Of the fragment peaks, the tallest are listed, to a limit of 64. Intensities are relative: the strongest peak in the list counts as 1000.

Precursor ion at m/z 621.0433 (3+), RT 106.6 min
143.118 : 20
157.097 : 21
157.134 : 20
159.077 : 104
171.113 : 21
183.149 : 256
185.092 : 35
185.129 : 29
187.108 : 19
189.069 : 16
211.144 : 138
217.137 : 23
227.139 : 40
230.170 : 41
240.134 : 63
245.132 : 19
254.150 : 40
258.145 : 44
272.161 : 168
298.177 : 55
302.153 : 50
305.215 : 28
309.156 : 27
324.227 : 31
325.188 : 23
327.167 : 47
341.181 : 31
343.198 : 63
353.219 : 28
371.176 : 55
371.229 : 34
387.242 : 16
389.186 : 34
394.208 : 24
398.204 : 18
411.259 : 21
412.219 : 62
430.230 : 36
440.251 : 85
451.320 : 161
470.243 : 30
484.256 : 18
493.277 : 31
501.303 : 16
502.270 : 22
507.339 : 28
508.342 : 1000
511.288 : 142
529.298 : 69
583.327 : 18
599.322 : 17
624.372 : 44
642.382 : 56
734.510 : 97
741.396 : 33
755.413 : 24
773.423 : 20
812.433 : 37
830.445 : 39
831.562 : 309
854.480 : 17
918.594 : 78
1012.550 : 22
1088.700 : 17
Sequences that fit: {"SALASVIMGLSPILGK(+304.21)": 0.99}
Mods: a TMTpro tag on K16; Explained intensity: 86%; Bond coverage: 13 of 15; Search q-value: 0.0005; Organism: Rattus norvegicus; Neutral mass: 1860.108 Da
Fragment matches: 451.320 is y1 | 508.342 is y2 | 734.510 is y4 | 831.562 is y5 | 918.594 is y6 | 1088.700 is y8 | 159.077 is b2 | 272.161 is b3 | 343.198 is b4 | 430.230 is b5 | 529.298 is b6 | 642.382 is b7 | 773.423 is b8 | 830.445 is b9 | 507.339 is y7-H2O^2+ | 254.150 is b3-H2O | 325.188 is b4-H2O | 412.219 is b5-H2O | 511.288 is b6-H2O | 624.372 is b7-H2O | 755.413 is b8-H2O | 812.433 is b9-H2O | 1012.550 is b11-H2O | 501.303 is a6 | 143.118 is GL-CO internal | 157.097 is SP-CO internal | 157.134 is AL-CO internal | 171.113 is GL internal | 183.149 is PI-CO internal | 185.092 is SP internal | 185.129 is AL internal | 187.108 is SV internal | 189.069 is MG internal | 211.144 is PI internal | 217.137 is IM-CO internal | 240.134 is ASV-H2O internal | 245.132 is IM internal | 258.145 is ASV internal | 298.177 is LSP internal | 302.153 is IMG internal | 324.227 is PIL internal | 371.229 is LASV internal | 389.186 is MGLS internal | 411.259 is LSPI internal | 305.215 is tag ion

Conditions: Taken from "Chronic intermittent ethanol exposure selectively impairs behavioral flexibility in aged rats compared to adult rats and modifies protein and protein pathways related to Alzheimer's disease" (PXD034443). The origin of the sample is Rattus norvegicus. The sample: material: hippocampus; time: young adult (8 weeks old at start); tmt mix: ethanol gavage and water gavage rats; fraction: 2. Peptides were generated by digestion with trypsin. The mass spectrometer used for acquisition was Q Exactive HF.